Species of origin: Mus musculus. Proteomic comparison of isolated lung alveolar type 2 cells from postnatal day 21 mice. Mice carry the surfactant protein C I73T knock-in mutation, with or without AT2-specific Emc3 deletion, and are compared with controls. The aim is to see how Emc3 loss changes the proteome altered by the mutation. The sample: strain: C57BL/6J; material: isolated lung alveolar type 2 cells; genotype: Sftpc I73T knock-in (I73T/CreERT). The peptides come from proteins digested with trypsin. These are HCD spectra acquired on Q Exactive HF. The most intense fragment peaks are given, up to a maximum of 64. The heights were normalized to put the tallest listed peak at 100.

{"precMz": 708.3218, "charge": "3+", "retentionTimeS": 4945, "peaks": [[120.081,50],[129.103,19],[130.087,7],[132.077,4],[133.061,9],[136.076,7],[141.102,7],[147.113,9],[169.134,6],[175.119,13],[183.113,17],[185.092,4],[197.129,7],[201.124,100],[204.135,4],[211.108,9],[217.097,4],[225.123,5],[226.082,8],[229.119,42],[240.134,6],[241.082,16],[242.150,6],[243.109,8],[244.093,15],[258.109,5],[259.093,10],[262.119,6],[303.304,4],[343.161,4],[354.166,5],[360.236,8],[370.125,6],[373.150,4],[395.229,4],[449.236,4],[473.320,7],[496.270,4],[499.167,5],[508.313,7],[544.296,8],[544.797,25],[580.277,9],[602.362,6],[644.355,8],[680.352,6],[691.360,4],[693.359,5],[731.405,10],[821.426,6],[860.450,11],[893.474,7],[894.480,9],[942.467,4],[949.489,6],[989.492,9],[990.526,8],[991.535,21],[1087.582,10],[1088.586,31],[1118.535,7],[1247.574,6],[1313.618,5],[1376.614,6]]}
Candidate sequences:
1) DLFNQEEEEEEEEIRGK [firm, 99%]
Elemental formula: C88H135N23O38; Calculated monoisotopic mass: 2121.9338 Da; Precursor error: +4.6 ppm; Matched intensity: 52%; Species: Mus musculus; Stretches of unproven order: D1-L2, F3-E6
Annotation: 120.081 -> F immonium | 129.103 -> y1-H2O | 130.087 -> y1-NH3 | 147.113 -> y1 | 201.124 -> a2 | 204.135 -> y2 | 211.108 -> b2-H2O | 229.119 -> b2 | 241.082 -> internal EE-H2O | 243.109 -> internal NQ | 258.109 -> internal QE | 259.093 -> internal EE | 262.119 -> internal FN | 360.236 -> y3 | 473.320 -> y4 | 602.362 -> y5 | 731.405 -> y6 | 860.450 -> y7 | 989.492 -> y8 | 1118.535 -> y9 | 1247.574 -> y10 | 1376.614 -> y11
Another precursor seems to contribute: EVVPPSIIMSSQK, 2+, precursor 707.89. Ions: 449.236 -> y4 | 580.277 -> y5 | 693.359 -> y6 | 893.474 -> y8 | 990.526 -> y9 | 1087.582 -> y10